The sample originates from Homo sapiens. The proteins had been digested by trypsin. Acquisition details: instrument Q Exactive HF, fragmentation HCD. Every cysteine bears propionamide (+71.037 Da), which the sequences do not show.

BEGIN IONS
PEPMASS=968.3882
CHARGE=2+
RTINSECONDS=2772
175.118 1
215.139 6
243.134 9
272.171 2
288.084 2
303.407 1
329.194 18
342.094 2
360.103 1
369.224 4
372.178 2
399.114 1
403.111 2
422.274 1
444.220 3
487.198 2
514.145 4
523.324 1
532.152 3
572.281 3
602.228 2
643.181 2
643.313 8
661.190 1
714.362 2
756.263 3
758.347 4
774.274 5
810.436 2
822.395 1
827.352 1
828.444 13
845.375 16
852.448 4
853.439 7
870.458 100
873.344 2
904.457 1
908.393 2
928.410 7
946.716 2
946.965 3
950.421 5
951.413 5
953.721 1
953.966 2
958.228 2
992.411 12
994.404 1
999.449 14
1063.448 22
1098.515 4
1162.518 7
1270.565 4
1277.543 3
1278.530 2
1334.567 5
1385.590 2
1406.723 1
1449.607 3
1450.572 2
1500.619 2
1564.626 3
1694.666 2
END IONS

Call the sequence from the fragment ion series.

Given a precursor m/z of 968.3882 and a charge of 2+, the neutral mass equals 1934.762 Da.

y series, read from the C-terminus, beginning at water plus a proton (19.018):
y1 175.118: +156.100 = R
y2 272.171: +97.053 = P
y3 329.194: +57.023 = G
y4 444.220: +115.026 = D
y5 572.281: +128.061 = Q
y6 643.313: +71.032 = A
y7 758.347: +115.034 = D
y8 845.375: +87.028 = S
y9 992.411: +147.036 = M(+15.99)
y10 1063.448: +71.037 = A
y11 1162.518: +99.070 = V
y12 1277.543: +115.025 = D
y13 1334.567: +57.024 = G
y14 1449.607: +115.040 = D
y15 1564.626: +115.019 = D
What remains between the final y ion and the whole peptide (MH+)? 371.14 = residues not identified by this step

b ladder from the N-terminus, baseline proton = 1.007:
b2 243.134: +242.127 = tentatively E + L/I, or K + N, order unknown
b3 372.178: +129.044 = E
b4 487.198: +115.020 = D
b5 602.228: +115.030 = D
b7 774.274: +172.046 = tentatively D + G, order unknown
b8 873.344: +99.070 = V

Combined: [242.127]EDDGDVAM(+15.99)SDAQDGPR. These steps give only the mass of each gap.

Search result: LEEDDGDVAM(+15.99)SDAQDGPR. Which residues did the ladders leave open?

- LE: calculated 242.127, observed 242.127
Total: 1934.780 Da calculated, 1934.762 Da from the precursor.

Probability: 90%
Peak annotations:
y1: 175.118
a2: 215.139
b2: 243.134
y2: 272.171
internal DDG: 288.084
y3: 329.194
internal EDD-H2O: 342.094
internal EDD: 360.103
b3: 372.178
internal DDGD: 403.111
y4: 444.220
b4: 487.198
y5: 572.281
b5: 602.228
y6: 643.313
b7-H2O: 756.263
y7: 758.347
b7: 774.274
y8-H2O: 827.352
y8: 845.375
b8: 873.344
y9-CH4SO: 928.410
y9: 992.411
y10-CH4SO: 999.449
y10: 1063.448
y11-CH4SO: 1098.515
y11: 1162.518
y13-CH4SO: 1270.565
y12: 1277.543
y13: 1334.567
y14-CH4SO: 1385.590
y14: 1449.607
y15-CH4SO: 1500.619
y15: 1564.626